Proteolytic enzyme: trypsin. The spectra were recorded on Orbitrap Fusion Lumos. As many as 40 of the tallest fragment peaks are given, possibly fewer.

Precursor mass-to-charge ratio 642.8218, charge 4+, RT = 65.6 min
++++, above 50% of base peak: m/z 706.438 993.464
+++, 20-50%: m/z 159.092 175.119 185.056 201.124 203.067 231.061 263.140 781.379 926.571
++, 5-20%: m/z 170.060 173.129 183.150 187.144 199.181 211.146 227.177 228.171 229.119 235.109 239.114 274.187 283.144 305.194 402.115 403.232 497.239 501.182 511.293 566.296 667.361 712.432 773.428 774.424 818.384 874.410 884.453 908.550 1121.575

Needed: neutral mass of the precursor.
2567.258 Da, where the mass equals 4 times (m/z − 1.00728).

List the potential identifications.
DDEFTHLYTLIVKPDNTYEVR
ID confidence: 0.99

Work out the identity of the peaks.
m/z 175.12: y1
m/z 203.07: a2
m/z 231.06: b2
m/z 274.19: y2
m/z 403.23: y3
m/z 497.24: y8++
m/z 566.30: y4
m/z 667.36: y11++
m/z 774.42: y13++
m/z 781.38: y6
m/z 993.46: y8
m/z 1121.58: y9

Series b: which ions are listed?
b2.